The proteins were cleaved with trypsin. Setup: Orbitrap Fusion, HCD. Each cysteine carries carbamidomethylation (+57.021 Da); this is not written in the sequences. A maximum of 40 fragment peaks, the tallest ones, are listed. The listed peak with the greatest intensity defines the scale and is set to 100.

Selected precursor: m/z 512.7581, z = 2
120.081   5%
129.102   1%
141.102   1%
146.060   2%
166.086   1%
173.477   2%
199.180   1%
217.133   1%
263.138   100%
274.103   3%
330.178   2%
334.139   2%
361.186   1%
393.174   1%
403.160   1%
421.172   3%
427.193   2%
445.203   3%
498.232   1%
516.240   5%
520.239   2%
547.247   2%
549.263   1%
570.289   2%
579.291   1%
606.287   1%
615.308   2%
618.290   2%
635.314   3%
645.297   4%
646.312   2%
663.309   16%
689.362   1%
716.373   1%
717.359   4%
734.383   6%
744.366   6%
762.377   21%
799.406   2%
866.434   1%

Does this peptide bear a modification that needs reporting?
Reportable modification: yes; a diglycine remnant of ubiquitin on K1.

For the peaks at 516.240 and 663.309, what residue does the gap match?
The peaks are 147.069 apart, matching phenylalanine (F) with residue mass 147.068.

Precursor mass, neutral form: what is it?
From (m/z − 1.00728) × 2 we get 1023.502 Da.

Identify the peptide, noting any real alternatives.
* K[+114.0429]SDAFVPF: 0.99

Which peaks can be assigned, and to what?
immonium F 120.081 | y1 166.086 | y2 263.138 | internal SDA 274.103 | b2 330.178 | internal DAF 334.139 | internal SDAF 421.172 | b3-18 427.193 | b3 445.203 | b4-18 498.232 | b4 516.240 | a5 635.314 | b5-18 645.297 | b5 663.309 | a6 734.383 | b6-18 744.366 | b6 762.377

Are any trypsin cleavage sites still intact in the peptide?
The peptide contains none.

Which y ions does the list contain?
y1 and y2.

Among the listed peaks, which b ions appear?
b2, b3, b4, b5 and b6.

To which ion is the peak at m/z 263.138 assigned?
The ion y2 gives the peak at m/z 263.138; it corresponds to the last 2 residues (PF), charge 1+.